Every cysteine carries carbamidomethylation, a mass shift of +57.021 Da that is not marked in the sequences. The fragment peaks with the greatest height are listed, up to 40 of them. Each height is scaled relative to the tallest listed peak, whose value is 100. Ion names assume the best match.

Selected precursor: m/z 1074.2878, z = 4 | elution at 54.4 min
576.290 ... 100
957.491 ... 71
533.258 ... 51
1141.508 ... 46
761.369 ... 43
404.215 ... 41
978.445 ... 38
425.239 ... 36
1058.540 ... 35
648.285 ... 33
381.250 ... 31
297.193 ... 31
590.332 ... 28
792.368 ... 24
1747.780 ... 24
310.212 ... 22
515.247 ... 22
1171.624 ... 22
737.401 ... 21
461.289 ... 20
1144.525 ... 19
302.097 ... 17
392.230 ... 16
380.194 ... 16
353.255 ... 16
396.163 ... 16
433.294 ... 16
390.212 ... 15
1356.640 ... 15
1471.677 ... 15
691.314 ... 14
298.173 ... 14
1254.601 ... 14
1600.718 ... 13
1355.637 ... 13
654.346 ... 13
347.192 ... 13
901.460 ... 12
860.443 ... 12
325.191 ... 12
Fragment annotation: y3 +AEK 347.192; y4 +G 404.215; y5 +E 533.258; y6 +D 648.285; y7 +L 761.369; y8 +V 860.443; y9 +P 957.491; y10 +T 1058.540; y11 +I 1171.624; b4 461.289; b5 +E 590.332; b6 +F 737.401; b9 +YED 1144.525; b14 1747.780; a4 433.294; int. DEG 302.097; int. PVL 310.212; int. LHE 380.194; int. PGLL 381.250; int. PVLD 425.239
Hits: {"PLLHEFYEDNSTWDVHQQFLWGPGLLITPVLDEGAEK": 0.90}
Modified residues: none
Elemental formula: C200H289N47O59
Calculated monoisotopic mass: 4293.1059 Da
Bond coverage: 14 of 36
Protein: Maltase-glucoamylase (MGAM, O43451)
Organism: Homo sapiens
Observed mass: 4293.122 Da
Stretches of unproven order: P1-H4, Y7-D9, N10-D14, V15-L26, A35-K37

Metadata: This sample is of Homo sapiens origin. Sample details: material: urinary exosomes. Proteins were subjected to digestion with trypsin. Which fragmentation method? HCD.